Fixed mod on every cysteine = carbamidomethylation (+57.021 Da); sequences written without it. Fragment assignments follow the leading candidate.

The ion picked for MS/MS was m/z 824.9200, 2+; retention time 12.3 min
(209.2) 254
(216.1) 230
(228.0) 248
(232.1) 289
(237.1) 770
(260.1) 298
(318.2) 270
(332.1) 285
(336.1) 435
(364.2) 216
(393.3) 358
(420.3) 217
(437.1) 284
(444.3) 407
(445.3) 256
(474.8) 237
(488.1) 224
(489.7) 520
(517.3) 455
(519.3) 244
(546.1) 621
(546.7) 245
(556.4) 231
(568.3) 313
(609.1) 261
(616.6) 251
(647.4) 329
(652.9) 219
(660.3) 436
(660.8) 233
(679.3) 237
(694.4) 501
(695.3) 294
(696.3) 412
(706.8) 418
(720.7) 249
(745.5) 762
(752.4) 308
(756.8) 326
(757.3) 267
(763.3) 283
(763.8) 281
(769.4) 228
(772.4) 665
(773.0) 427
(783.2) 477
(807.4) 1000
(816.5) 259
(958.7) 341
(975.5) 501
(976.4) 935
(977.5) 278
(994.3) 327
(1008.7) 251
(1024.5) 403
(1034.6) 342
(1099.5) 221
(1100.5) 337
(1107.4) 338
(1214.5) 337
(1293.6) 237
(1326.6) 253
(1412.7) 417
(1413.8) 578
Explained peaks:
a2 209.2
b2 237.1
y2 260.1
y8++ 444.3
b9++ 489.7
b6 647.4
y13++ 706.8
y14++ 756.8
y13 1412.7
First choice: HVSGEHDSEIVQAIK
Estimated probability: 0.99
Close rivals: nothing close
PTMs: none
Chemical formula: C70H113N21O25
Theoretical neutral mass: 1647.8216 Da
Explained intensity: 16%
Bond coverage: 6 of 14
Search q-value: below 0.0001
Protein's organism: Nitrosopumilus maritimus
Neutral mass: 1647.825 Da
Residues the ladder does not order: S3-H6, S8-E9, I10-A13, I14-K15

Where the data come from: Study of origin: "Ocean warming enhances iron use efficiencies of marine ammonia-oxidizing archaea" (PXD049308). organism=Nitrosopumilus maritimus SCM1. The protease here was trypsin. Run on Orbitrap Fusion. Fragment masses are of low resolution, good to about 0.5 m/z.